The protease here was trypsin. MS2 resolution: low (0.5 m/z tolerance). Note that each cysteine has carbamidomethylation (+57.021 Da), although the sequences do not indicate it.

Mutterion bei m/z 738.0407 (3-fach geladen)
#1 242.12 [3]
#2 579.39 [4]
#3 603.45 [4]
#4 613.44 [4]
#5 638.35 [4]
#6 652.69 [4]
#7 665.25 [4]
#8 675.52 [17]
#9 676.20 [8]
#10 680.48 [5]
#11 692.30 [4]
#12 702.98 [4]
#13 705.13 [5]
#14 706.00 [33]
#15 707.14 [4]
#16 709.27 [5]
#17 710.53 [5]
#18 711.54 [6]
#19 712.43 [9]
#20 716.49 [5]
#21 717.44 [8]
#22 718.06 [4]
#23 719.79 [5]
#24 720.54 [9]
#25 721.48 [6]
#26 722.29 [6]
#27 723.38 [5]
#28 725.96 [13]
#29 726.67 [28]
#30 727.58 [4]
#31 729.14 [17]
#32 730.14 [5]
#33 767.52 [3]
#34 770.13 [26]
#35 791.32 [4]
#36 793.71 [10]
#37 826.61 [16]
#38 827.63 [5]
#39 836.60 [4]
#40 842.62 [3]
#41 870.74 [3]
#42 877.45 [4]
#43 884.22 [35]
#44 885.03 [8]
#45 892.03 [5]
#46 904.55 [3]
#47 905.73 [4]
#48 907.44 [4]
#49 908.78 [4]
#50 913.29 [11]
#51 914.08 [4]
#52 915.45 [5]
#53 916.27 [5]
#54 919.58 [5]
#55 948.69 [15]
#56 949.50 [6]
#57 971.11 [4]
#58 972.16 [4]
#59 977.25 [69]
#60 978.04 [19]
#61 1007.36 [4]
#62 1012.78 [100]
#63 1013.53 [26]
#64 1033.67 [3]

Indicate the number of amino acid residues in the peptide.
Number of residues: 20.

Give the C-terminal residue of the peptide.
Lysine [K].

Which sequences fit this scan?
STAGEDLSFVETFSKPQQLK
Probability: 99%

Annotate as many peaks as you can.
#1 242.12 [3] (unknown)
#2 579.39 [4] (unknown)
#3 603.45 [4] (y10++)
#4 613.44 [4] (y5)
#5 638.35 [4] (unknown)
#6 652.69 [4] (unknown)
#7 665.25 [4] (unknown)
#8 675.52 [17] (y18+++)
#9 676.20 [8] (unknown)
#10 680.48 [5] (unknown)
#11 692.30 [4] (unknown)
#12 702.98 [4] (unknown)
#13 705.13 [5] (unknown)
#14 706.00 [33] (unknown)
#15 707.14 [4] (unknown)
#16 709.27 [5] (unknown)
#17 710.53 [5] (unknown)
#18 711.54 [6] (unknown)
#19 712.43 [9] (unknown)
#20 716.49 [5] (unknown)
#21 717.44 [8] (y12-H2O++)
#22 718.06 [4] (unknown)
#23 719.79 [5] (unknown)
#24 720.54 [9] (unknown)
#25 721.48 [6] (unknown)
#26 722.29 [6] (unknown)
#27 723.38 [5] (unknown)
#28 725.96 [13] (unknown)
#29 726.67 [28] (y12++)
#30 727.58 [4] (unknown)
#31 729.14 [17] (unknown)
#32 730.14 [5] (unknown)
#33 767.52 [3] (unknown)
#34 770.13 [26] (y13++)
#35 791.32 [4] (unknown)
#36 793.71 [10] (unknown)
#37 826.61 [16] (y14++)
#38 827.63 [5] (unknown)
#39 836.60 [4] (unknown)
#40 842.62 [3] (unknown)
#41 870.74 [3] (unknown)
#42 877.45 [4] (unknown)
#43 884.22 [35] (y15++)
#44 885.03 [8] (unknown)
#45 892.03 [5] (unknown)
#46 904.55 [3] (unknown)
#47 905.73 [4] (unknown)
#48 907.44 [4] (unknown)
#49 908.78 [4] (unknown)
#50 913.29 [11] (b17++)
#51 914.08 [4] (unknown)
#52 915.45 [5] (unknown)
#53 916.27 [5] (unknown)
#54 919.58 [5] (unknown)
#55 948.69 [15] (y16++)
#56 949.50 [6] (unknown)
#57 971.11 [4] (unknown)
#58 972.16 [4] (unknown)
#59 977.25 [69] (y17++ or b18++)
#60 978.04 [19] (unknown)
#61 1007.36 [4] (b10)
#62 1012.78 [100] (y18++)
#63 1013.53 [26] (unknown)
#64 1033.67 [3] (b19++)

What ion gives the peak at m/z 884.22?
The ion at m/z 884.22 is y15++, corresponding to the last 15 residues (DLSFVETFSKPQQLK), charge 2+.

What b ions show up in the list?
b10, b17 and b19.

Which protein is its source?
beta-N-acetylhexosaminidase (A0A8W8NSB9), residues 234 to 253 (shared; other genes: 3).